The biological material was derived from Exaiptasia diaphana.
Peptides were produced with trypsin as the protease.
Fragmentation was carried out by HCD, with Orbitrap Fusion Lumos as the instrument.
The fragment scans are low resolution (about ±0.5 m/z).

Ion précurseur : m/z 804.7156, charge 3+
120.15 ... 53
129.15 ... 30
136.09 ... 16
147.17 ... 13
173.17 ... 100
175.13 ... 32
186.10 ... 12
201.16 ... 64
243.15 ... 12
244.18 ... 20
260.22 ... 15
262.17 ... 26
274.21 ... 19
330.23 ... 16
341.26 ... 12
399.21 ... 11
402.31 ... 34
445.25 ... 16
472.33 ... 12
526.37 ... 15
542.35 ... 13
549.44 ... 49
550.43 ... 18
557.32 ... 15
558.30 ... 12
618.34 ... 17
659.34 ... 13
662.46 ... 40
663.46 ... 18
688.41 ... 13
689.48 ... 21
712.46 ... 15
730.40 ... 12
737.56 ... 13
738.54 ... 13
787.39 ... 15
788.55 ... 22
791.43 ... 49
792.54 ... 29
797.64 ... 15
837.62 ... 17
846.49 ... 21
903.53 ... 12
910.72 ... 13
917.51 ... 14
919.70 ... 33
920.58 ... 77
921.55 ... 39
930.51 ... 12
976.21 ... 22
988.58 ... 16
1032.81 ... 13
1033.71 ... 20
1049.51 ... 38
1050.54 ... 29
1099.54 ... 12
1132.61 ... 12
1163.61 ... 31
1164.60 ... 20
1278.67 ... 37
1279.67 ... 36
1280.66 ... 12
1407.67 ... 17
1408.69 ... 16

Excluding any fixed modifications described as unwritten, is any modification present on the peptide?
Modifications to report: none.

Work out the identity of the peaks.
F immonium at 120.15, y1-H2O at 129.15, Y immonium at 136.09, y1 at 147.17, a2 at 173.17, b2 at 201.16, y2-NH3 at 243.15, y2 at 260.22, b3-H2O at 330.23, b4-NH3 at 445.25, y4 at 526.37, b5-H2O at 557.32, y5 at 689.48, y6-NH3 at 787.39, y13^2 at 788.55, y7 at 917.51, y15^2 at 919.70, y16^2 at 976.21, y8 at 988.58, y17^2 at 1032.81, y9-NH3 at 1099.54

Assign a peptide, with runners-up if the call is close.
1) EAFNLFDTDKDQAIDYHELK (prob. 0.99)

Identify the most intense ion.
m/z 173.17, ion a2, the first 2 residues (EA), charge 1+, minus CO.

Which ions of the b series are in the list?
b2.

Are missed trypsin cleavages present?
Yes: after K10 (1 in all).

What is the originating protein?
EF-hand domain-containing protein (A0A913X5Q3), residues 33 to 52.